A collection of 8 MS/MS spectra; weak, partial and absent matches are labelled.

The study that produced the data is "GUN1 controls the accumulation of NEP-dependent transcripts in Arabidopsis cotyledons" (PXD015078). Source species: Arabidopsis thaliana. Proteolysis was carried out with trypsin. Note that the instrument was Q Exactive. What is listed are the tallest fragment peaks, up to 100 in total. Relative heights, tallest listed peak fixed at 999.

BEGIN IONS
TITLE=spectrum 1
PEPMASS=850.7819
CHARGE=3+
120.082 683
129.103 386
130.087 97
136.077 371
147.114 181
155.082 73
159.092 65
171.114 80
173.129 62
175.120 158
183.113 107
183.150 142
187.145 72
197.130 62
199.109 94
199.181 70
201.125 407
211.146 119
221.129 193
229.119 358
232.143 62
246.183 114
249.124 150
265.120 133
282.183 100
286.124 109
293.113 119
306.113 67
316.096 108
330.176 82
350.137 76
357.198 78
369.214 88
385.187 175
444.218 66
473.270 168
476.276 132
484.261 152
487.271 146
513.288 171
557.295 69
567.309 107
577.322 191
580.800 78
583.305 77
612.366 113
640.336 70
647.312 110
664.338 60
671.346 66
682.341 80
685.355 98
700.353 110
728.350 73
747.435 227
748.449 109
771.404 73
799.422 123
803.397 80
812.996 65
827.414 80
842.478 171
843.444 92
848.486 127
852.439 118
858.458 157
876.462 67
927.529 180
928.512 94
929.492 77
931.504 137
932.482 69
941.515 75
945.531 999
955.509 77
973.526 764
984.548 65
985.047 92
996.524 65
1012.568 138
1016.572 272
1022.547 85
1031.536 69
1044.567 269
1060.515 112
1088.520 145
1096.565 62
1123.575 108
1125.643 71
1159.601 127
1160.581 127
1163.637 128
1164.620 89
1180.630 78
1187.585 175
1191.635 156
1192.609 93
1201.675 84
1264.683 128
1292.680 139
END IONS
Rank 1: VETGM[Oxidation]IKPGMVVT[Formyl]FAPTGLTTEVK
Reliability: 45%
Close rivals: VETGM[Oxidation]IK[Formyl]PGMVVTFAPTGLTTEVK, 15%; VET[Formyl]GM[Oxidation]IKPGMVVTFAPTGLTTEVK, 10%
The site of the modification is ambiguous.
Precursor neutral mass: 2549.324 Da
Fragment matches under the best match:
* 120.082 = F immonium
* 129.103 = y(1)-H2O+
* 130.087 = y(1)-NH3+
* 147.114 = y(1)+
* 201.125 = a(2)+
* 229.119 = b(2)+
* 246.183 = y(2)+
* 286.124 = PGM internal
* 306.113 = TGM[Oxidation] internal
* 369.214 = PTGL internal
* 473.270 = y(9)++
* 476.276 = y(4)+
* 484.261 = PGMVV internal
* 577.322 = y(5)+
* 647.312 = b(6)+
* 685.355 = b(13)-H2O++
* 747.435 = y(7)+
* 803.397 = b(15)++
* 848.486 = y(8)+
* 927.529 = y(9)-H2O+
* 928.512 = y(9)-NH3+
* 929.492 = b(9)+
* 945.531 = y(9)+
* 996.524 = b(10)-CH4SO+
* 1016.572 = y(10)+
* 1060.515 = b(10)+
* 1159.601 = b(11)+
* 1163.637 = y(11)+
* 1292.680 = y(12)+

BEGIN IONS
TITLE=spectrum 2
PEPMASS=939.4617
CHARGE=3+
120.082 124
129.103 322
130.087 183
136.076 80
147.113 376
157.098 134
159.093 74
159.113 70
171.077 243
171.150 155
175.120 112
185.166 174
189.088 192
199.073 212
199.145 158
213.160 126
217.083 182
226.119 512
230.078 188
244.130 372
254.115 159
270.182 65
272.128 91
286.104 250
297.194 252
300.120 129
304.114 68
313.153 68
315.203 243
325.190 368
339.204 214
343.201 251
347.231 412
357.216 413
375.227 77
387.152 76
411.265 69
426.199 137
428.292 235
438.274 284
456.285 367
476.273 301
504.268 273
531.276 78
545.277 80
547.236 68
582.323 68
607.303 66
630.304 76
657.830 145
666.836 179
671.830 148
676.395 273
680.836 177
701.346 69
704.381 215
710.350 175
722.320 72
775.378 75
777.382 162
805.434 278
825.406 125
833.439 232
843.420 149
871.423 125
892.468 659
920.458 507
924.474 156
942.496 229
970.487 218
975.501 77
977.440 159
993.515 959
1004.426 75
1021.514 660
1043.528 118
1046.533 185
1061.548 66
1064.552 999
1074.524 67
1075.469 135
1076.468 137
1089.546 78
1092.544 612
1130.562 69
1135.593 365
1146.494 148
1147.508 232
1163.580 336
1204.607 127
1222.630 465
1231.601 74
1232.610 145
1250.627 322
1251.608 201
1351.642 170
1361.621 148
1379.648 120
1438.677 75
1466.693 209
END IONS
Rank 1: no confident match
Precursor neutral mass: 2815.363 Da

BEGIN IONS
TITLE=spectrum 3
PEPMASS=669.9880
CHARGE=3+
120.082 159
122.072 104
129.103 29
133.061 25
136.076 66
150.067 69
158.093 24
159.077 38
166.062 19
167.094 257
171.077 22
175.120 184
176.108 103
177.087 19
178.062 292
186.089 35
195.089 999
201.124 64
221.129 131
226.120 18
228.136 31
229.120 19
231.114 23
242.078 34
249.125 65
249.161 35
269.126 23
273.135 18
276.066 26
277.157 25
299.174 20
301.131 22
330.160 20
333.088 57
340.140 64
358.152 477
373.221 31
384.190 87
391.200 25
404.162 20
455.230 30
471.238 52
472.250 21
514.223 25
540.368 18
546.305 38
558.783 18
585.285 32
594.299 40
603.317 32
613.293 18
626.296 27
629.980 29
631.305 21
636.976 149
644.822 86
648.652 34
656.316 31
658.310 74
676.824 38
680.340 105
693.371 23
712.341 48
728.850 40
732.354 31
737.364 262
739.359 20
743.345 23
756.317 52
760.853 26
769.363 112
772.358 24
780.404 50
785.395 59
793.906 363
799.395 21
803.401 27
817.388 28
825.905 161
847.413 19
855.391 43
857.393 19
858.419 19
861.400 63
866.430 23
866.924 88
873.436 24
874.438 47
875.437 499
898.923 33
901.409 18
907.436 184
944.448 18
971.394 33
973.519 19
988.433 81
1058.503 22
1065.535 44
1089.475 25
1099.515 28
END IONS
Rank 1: GHYLNATAGTC[Carbamidomethyl]EEMIK[Carbamidomethyl]R
Reliability: 20%
Close rivals: GHYLNATAGTC[Carbamidomethyl]EEM[Carbamidomethyl]IKR, 10%
The site of the modification is ambiguous.
Precursor neutral mass: 2006.942 Da
Fragment matches under the best match:
* 136.076 = Y immonium
* 158.093 = y(1)-NH3+
* 167.094 = a(2)+
* 175.120 = y(1)+
* 195.089 = b(2)+
* 299.174 = LNA internal
* 330.160 = a(3)+
* 340.140 = b(3)-H2O+
* 358.152 = b(3)+
* 391.200 = YLN internal
* 471.238 = b(4)+
* 585.285 = b(5)+
* 626.296 = y(10)++
* 656.316 = b(6)+
* 676.824 = y(11)++
* 712.341 = y(12)++
* 739.359 = b(7)-H2O+
* 760.853 = y(13)-NH3++
* 769.363 = y(13)++
* 817.388 = y(14)-NH3++
* 825.905 = y(14)++
* 898.923 = y(15)-NH3++
* 907.436 = y(15)++

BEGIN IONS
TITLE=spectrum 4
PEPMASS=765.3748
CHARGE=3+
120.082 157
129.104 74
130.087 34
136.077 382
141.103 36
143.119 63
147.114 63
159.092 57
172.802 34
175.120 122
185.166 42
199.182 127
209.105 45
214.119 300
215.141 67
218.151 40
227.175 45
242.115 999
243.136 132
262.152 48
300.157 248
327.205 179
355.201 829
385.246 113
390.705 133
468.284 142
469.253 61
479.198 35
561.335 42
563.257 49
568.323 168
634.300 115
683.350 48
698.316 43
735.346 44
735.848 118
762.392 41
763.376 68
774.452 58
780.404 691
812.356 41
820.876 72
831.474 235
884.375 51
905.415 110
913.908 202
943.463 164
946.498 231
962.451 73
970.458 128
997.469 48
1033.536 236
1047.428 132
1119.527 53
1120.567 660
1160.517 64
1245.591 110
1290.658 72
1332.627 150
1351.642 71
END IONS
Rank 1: [Formyl]-NVIIWGNHSSSQYPDVNHAK
Reliability: 90%
Close rivals: none found
Modifications: formylation on the N-terminus | Precursor neutral mass: 2293.103 Da
Fragment matches:
* 129.104 = y(1)-H2O+
* 130.087 = y(1)-NH3+
* 136.077 = Y immonium
* 147.114 = y(1)+
* 159.092 = W immonium
* 199.182 = II-CO internal
* 209.105 = HA internal
* 214.119 = a(2)+
* 218.151 = y(2)+
* 227.175 = II internal
* 242.115 = b(2)+
* 327.205 = a(3)+
* 355.201 = b(3)+
* 390.705 = y(7)++
* 468.284 = b(4)+
* 469.253 = y(4)+
* 563.257 = PDVNH internal
* 568.323 = y(5)+
* 634.300 = PDVNHA internal
* 683.350 = y(6)+
* 735.346 = y(13)++
* 762.392 = y(7)-H2O+
* 763.376 = y(7)-NH3+
* 780.404 = y(7)+
* 812.356 = y(15)-NH3++
* 820.876 = y(15)++
* 905.415 = y(16)-NH3++
* 943.463 = y(8)+
* 970.458 = b(17)++
* 1119.527 = b(10)-NH3+
* 1245.591 = y(11)+
* 1332.627 = y(12)+
* 1351.642 = b(12)+

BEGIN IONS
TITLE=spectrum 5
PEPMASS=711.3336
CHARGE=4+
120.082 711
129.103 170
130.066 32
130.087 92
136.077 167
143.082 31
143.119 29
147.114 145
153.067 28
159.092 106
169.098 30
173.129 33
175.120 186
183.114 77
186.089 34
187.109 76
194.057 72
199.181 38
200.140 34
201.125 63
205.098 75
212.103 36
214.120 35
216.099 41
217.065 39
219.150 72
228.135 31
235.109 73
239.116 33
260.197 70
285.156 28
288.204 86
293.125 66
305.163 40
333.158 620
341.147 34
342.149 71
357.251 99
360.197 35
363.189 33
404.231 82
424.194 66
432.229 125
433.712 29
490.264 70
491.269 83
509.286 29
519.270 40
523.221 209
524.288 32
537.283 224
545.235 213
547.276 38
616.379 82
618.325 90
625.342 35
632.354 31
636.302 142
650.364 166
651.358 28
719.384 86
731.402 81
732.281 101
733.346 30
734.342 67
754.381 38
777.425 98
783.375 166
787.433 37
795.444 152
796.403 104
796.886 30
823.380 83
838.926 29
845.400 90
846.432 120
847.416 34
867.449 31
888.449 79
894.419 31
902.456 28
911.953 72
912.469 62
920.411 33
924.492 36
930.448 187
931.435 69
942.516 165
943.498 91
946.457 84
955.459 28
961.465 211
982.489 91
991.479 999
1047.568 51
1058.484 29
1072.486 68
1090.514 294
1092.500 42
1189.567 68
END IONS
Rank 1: HTGAGILSM[Oxidation]ANSGPNTNGSQFFIC[Carbamidomethyl]TDK selected as M+1
Reliability: 90%
Close rivals: none found
Modifications: oxidation on M9 and carbamidomethylation on C24 | Protein: Peptidyl-prolyl cis-trans isomerase CYP18-4 (CYP18-4, Q42406) | Residues: 99-125 | Precursor neutral mass: 2841.305 Da (M+1 peak)
Fragment matches:
* 120.082 = F immonium
* 129.103 = y(1)-H2O+
* 130.087 = y(1)-NH3+
* 147.114 = y(1)+
* 186.089 = GAG internal
* 239.116 = b(2)+
* 360.197 = b(8)-H2O++
* 363.189 = y(3)+
* 424.194 = b(5)+
* 433.712 = b(9)-H2O++
* 509.286 = a(6)+
* 519.270 = b(6)-H2O+
* 523.221 = y(4)+
* 537.283 = b(6)+
* 632.354 = b(7)-H2O+
* 636.302 = y(5)+
* 650.364 = b(7)+
* 719.384 = b(8)-H2O+
* 783.375 = y(6)+
* 930.448 = y(7)+
* 955.459 = b(10)+
* 1058.484 = y(8)+

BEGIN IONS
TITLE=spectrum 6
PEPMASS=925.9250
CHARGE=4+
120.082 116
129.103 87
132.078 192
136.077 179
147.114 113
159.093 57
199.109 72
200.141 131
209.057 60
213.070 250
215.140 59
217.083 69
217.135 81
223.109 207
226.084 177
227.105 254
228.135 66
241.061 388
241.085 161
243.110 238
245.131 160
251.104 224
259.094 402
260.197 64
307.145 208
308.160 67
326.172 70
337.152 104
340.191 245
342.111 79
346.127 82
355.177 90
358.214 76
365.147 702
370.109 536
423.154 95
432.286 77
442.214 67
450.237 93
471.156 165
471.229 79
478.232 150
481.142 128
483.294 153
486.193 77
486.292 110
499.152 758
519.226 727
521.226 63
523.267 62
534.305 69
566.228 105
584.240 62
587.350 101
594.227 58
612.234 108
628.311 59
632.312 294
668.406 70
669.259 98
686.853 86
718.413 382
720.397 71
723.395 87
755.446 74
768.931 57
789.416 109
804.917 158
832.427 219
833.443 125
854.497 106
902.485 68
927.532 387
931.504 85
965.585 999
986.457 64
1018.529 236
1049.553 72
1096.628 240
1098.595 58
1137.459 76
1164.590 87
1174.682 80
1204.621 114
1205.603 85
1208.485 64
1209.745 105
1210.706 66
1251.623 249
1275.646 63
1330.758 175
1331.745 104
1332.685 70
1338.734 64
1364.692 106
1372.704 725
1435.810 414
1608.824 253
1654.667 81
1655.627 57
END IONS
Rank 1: C[Pyro-carbamidomethyl]PEEIGAGDQGHM[Oxidation]FGYATDETPELMPLSHVLATK
Reliability: 40%
Close rivals: none found
Precursor neutral mass: 3699.671 Da
Fragment matches:
* 120.082 = F immonium
* 129.103 = y(1)-H2O+
* 136.077 = Y immonium
* 147.114 = y(1)+
* 213.070 = a(2)+
* 241.061 = b(2)+
* 340.191 = PEL internal
* 342.111 = a(3)+
* 346.127 = TDE internal
* 370.109 = b(3)+
* 432.286 = y(4)+
* 471.156 = a(4)+
* 471.229 = PELM internal
* 481.142 = b(4)-H2O+
* 483.294 = y(9)++
* 499.152 = b(4)+
* 534.305 = PLSHV internal
* 584.240 = a(5)+
* 594.227 = b(5)-H2O+
* 612.234 = b(5)+
* 668.406 = y(6)+
* 669.259 = b(6)+
* 718.413 = y(13)++
* 755.446 = y(7)+
* 768.931 = y(14)++
* 833.443 = y(15)++
* 965.585 = y(9)+
* 1049.553 = y(19)-H2O++
* 1096.628 = y(10)+
* 1338.734 = y(12)+
* 1435.810 = y(13)+

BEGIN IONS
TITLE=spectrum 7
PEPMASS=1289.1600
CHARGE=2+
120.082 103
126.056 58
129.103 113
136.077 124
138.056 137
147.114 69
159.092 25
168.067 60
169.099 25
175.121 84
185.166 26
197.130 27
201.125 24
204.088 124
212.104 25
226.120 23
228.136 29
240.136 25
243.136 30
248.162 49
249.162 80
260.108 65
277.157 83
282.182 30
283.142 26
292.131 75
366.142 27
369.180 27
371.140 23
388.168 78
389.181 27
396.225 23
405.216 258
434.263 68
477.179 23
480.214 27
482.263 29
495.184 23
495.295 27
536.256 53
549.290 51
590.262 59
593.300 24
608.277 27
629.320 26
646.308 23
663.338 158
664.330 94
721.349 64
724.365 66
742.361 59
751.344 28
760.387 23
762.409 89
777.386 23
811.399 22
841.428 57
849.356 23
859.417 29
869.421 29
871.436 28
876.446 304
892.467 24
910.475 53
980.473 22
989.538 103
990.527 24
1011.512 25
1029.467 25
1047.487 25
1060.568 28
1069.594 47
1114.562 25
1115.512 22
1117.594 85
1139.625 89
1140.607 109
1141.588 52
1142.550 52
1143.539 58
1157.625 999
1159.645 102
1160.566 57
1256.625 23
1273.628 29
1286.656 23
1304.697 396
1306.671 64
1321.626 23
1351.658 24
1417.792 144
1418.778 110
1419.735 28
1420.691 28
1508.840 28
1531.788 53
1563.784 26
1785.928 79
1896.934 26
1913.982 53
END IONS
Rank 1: LYQMQQN[Ammonia-loss]GTLLFPAINVNDSVTK
Reliability: 55%
Close rivals: LYQMQ[Ammonia-loss]QNGTLLFPAINVNDSVTK, 10%; LYQMQQ[Ammonia-loss]NGTLLFPAINVNDSVTK, 5%
The site of the modification is ambiguous.
Precursor neutral mass: 2576.305 Da
Fragment matches under the best match:
* 120.082 = F immonium
* 129.103 = y(1)-H2O+
* 136.077 = Y immonium
* 147.114 = y(1)+
* 169.099 = PA internal
* 201.125 = VT internal
* 228.136 = IN internal
* 248.162 = y(2)+
* 249.162 = a(2)+
* 260.108 = QM internal
* 277.157 = b(2)+
* 282.182 = PAI internal
* 292.131 = YQ internal
* 369.180 = N[Ammonia-loss]GTL internal
* 388.168 = QMQ internal
* 396.225 = PAIN internal
* 405.216 = b(3)+
* 434.263 = y(4)+
* 495.295 = PAINV internal
* 536.256 = b(4)+
* 549.290 = y(5)+
* 646.308 = b(5)-H2O+
* 663.338 = y(6)+
* 762.409 = y(7)+
* 859.417 = y(8)-NH3+
* 876.446 = y(8)+
* 989.538 = y(9)+
* 1029.467 = b(9)-H2O+
* 1060.568 = y(10)+
* 1139.625 = y(11)-H2O+
* 1140.607 = y(11)-NH3+
* 1142.550 = b(10)-H2O+
* 1157.625 = y(11)+
* 1273.628 = b(11)+
* 1304.697 = y(12)+
* 1417.792 = y(13)+
* 1420.691 = b(12)+
* 1785.928 = y(17)+
* 1913.982 = y(18)+

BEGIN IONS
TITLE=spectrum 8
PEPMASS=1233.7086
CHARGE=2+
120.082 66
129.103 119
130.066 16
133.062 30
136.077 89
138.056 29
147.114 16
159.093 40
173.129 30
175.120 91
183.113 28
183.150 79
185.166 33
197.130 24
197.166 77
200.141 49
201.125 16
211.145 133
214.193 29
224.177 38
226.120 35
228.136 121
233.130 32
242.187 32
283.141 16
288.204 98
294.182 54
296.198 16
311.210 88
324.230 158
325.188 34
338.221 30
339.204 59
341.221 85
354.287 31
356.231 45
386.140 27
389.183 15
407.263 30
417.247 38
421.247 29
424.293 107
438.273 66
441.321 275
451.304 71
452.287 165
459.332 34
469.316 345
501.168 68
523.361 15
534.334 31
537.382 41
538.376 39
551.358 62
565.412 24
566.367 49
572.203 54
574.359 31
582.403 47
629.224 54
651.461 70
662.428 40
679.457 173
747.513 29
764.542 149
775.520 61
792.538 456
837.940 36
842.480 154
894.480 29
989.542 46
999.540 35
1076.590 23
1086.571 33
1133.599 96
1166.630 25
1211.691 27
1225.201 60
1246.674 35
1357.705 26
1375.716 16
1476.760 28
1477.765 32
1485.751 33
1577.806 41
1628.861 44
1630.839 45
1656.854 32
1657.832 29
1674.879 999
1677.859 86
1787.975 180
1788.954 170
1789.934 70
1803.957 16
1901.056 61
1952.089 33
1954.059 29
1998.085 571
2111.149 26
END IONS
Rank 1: KLNLPILPTTT[Formyl]IGSFPQTVELR
Reliability: 85%
Close rivals: none found
Modifications: formylation on T11 | Precursor neutral mass: 2465.403 Da
Fragment matches:
* 120.082 = F immonium
* 173.129 = TV-CO internal
* 175.120 = y(1)+
* 183.113 = TV-H2O internal
* 183.150 = LP-CO internal
* 200.141 = LN-CO internal
* 201.125 = TV internal
* 211.145 = LP internal
* 214.193 = a(2)+
* 224.177 = b(2)-H2O+
* 226.120 = PQ internal
* 228.136 = LN internal
* 242.187 = b(2)+
* 288.204 = y(2)+
* 324.230 = LPI internal
* 325.188 = NLP internal
* 338.221 = b(3)-H2O+
* 339.204 = b(3)-NH3+
* 341.221 = LNL internal
* 356.231 = b(3)+
* 389.183 = GSFP internal
* 417.247 = y(3)+
* 438.273 = LNLP internal
* 441.321 = a(4)+
* 451.304 = b(4)-H2O+
* 452.287 = b(4)-NH3+
* 469.316 = b(4)+
* 538.376 = a(5)+
* 566.367 = b(5)+
* 651.461 = a(6)+
* 662.428 = b(6)-NH3+
* 679.457 = b(6)+
* 764.542 = a(7)+
* 775.520 = b(7)-NH3+
* 792.538 = b(7)+
* 837.940 = y(15)++
* 842.480 = y(7)+
* 894.480 = y(16)++
* 989.542 = y(8)+
* 999.540 = y(18)++
* 1076.590 = y(9)+
* 1133.599 = y(10)+
* 1225.201 = precursor-NH3++
* 1246.674 = y(11)+
* 1357.705 = y(12)-H2O+
* 1375.716 = y(12)+
* 1476.760 = y(13)+
* 1477.765 = y(13)+ iso1
* 1577.806 = y(14)+
* 1656.854 = y(15)-H2O+
* 1657.832 = y(15)-NH3+
* 1674.879 = y(15)+
* 1787.975 = y(16)+
* 1901.056 = y(17)+
* 1998.085 = y(18)+
* 2111.149 = y(19)+